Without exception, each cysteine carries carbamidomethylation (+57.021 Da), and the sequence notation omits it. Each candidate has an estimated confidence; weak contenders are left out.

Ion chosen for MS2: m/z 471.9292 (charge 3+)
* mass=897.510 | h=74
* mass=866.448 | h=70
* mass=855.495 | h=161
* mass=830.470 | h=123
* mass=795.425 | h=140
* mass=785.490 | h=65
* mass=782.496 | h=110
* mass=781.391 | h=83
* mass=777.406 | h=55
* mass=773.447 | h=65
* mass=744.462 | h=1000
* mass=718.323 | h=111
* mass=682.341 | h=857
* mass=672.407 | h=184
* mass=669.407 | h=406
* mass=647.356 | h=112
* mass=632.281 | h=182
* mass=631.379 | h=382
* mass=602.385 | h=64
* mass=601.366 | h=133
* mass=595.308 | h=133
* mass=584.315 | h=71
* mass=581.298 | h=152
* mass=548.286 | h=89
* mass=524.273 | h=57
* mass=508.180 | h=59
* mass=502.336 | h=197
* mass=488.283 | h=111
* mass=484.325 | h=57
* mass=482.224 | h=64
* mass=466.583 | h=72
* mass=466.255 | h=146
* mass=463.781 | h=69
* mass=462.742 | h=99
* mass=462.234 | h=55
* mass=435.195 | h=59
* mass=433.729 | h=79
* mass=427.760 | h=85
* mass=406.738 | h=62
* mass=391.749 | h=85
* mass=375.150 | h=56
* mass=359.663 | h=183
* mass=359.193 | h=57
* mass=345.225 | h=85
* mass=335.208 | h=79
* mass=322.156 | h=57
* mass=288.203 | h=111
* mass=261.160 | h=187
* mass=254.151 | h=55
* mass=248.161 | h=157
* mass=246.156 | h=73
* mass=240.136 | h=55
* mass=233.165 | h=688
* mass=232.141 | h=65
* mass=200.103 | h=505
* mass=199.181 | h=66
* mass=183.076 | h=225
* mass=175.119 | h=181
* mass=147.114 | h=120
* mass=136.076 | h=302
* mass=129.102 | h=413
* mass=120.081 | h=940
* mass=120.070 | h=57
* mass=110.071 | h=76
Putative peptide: KETSADILT(-18.01)QIGR, tentative
Annotation: 175.119 -> y1 | 232.141 -> y2 | 345.225 -> y3 | 669.407 -> y6 | 335.208 -> y6^2 | 782.496 -> y7 | 391.749 -> y7^2 | 897.510 -> y8 | 359.193 -> b3 | 632.281 -> b6 | 240.136 -> b2-H2O | 462.742 -> b9-NH3^2 | 466.255 -> prec-NH3^3

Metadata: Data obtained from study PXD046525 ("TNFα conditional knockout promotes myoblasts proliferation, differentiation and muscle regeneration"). The specimen is from Mus musculus. Sample conditions: material: primary myoblasts; genotype: floxed control (Tnf flox); time: 2 days differentiation; extract: cytoplasmic protein fraction. Digest: trypsin. How were the spectra acquired? On Orbitrap Exploris 480, using HCD.